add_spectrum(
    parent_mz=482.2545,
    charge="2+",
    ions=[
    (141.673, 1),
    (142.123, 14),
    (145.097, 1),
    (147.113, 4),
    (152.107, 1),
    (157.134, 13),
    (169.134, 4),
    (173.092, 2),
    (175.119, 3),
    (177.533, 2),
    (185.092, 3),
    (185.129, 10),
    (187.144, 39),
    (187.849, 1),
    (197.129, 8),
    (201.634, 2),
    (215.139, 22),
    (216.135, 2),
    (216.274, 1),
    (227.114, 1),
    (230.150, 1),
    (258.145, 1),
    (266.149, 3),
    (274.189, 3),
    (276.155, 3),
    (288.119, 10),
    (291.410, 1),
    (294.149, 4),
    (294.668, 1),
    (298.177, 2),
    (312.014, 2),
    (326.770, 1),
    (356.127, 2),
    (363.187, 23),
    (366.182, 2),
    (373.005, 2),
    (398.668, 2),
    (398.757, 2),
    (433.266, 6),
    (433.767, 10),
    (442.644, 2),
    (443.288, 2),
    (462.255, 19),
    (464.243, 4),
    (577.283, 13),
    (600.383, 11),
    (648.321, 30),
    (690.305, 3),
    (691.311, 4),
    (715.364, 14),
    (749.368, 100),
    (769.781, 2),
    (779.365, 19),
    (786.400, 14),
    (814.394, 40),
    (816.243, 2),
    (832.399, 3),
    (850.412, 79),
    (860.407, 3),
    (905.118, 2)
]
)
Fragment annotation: y1 +K = 147.113 | y2 +E = 276.155 | y3 +S = 363.187 | y4 +V = 462.255 | y5 +D = 577.283 | y6 +A = 648.321 | y7 +T = 749.368 | y8 +T = 850.412 | b2 +IT = 215.139 | y2-H2O = 258.145 | y7-H2O(2+) = 366.182 | y8-H2O = 832.399 | b2-H2O = 197.129 | b3-H2O = 298.177 | a2 = 187.144 | internal-TA-CO = 145.097 | internal-TA = 173.092 | internal-TAD = 288.119
Sequence: ITTADVSEK
Est. probability: 99%
Monoisotopic mass: 962.4920 Da; Precursor error: +2.5 ppm; Intensity explained: 62%; Bond coverage: 8 of 8; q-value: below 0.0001; Protein match: Nuclear transcription factor, X-box binding-like 1 (Nfxl1, E9Q8I7); Taxon: Mus musculus; Observed mass: 962.494 Da; Residues whose order the peaks leave open: none

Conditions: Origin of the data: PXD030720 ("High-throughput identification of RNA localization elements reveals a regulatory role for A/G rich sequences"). The material is from Mus musculus. The proteins underwent trypsin digestion. Measurements were performed with Q Exactive HF as the instrument. The peak lists were processed by MaxQuant, which moves fragments of known charge to their 1+ m/z.